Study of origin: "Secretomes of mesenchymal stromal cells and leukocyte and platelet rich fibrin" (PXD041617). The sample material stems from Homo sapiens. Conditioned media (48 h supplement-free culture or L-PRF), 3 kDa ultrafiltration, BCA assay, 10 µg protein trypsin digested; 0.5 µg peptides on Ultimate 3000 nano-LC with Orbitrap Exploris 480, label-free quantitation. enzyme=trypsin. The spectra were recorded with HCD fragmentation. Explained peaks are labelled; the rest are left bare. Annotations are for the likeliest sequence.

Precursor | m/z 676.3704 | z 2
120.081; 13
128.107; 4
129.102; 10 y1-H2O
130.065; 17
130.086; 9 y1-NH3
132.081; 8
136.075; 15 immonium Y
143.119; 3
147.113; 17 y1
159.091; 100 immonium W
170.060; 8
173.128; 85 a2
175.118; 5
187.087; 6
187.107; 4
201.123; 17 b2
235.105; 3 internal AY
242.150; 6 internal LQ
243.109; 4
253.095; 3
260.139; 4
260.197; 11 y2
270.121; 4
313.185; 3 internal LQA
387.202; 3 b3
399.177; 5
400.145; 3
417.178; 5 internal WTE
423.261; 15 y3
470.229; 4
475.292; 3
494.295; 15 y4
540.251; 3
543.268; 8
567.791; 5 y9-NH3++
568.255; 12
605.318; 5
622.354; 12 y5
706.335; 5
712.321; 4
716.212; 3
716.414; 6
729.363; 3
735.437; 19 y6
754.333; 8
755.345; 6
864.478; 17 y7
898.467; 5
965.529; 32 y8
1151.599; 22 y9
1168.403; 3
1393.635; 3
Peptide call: SIWTELQAYIK - highly likely, 90%
Elemental formula: C64H98N14O18
Monoisotopic mass: 1350.7184 Da
Precursor mass error: +5.8 ppm
Explained intensity: 71%
Bond coverage: 9 of 10
Protein match: Adenylyl cyclase-associated protein 1 (CAP1, Q01518)
Residues: 188-198
Protein's organism: Homo sapiens
Neutral mass: 1350.726 Da
Termini: one end was not made by the enzyme